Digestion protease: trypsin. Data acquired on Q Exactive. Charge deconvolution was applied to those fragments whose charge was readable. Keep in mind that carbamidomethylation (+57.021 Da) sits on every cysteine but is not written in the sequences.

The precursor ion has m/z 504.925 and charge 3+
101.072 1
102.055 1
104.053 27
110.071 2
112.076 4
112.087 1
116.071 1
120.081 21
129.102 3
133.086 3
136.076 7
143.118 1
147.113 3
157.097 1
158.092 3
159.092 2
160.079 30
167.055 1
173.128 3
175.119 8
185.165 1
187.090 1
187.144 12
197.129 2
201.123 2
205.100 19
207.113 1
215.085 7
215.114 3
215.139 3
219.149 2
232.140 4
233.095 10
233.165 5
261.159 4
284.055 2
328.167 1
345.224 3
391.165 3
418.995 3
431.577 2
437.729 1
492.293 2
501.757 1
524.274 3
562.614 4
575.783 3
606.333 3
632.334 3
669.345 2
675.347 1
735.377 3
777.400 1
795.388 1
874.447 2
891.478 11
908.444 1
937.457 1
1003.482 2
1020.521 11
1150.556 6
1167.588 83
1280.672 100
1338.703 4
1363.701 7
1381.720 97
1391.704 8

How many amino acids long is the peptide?
The peptide is 12 residues long.

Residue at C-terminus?
Arginine (R).

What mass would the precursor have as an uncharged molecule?
Computed: 1511.753 Da. Method: (m/z − 1.00728) × 3.

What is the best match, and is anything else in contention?
MTIFERENFLGR [0.99]

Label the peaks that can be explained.
immonium E at 102.055; immonium M at 104.053; immonium R-17 at 112.087; immonium F at 120.081; y1-17 at 158.092; y1 at 175.119; internal TI-28 at 187.144; internal TI-18 at 197.129; a2 at 205.100; b2-18 at 215.085; y2-17 at 215.114; internal TI at 215.139; y2 at 232.140; b2 at 233.095; internal IF-28 at 233.165; internal IF at 261.159; b3-18 at 328.167; y3 at 345.224; y7-17^2 at 437.729; y4 at 492.293; y8-18^2 at 501.757; y9-17^2 at 575.783; y5 at 606.333; y6 at 735.377; y7-17 at 874.447; y7 at 891.478; y8 at 1020.521; y9 at 1167.588; y10 at 1280.672; y11-18 at 1363.701; y11 at 1381.720

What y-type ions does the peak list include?
y1, y2, y3, y4, y5, y6, y7, y8, y9, y10 and y11.

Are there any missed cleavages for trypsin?
The peptide has 1, after R6.

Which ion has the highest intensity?
The identity of the m/z 1280.672 peak is y10: the last 10 residues (IFERENFLGR), charge 1+.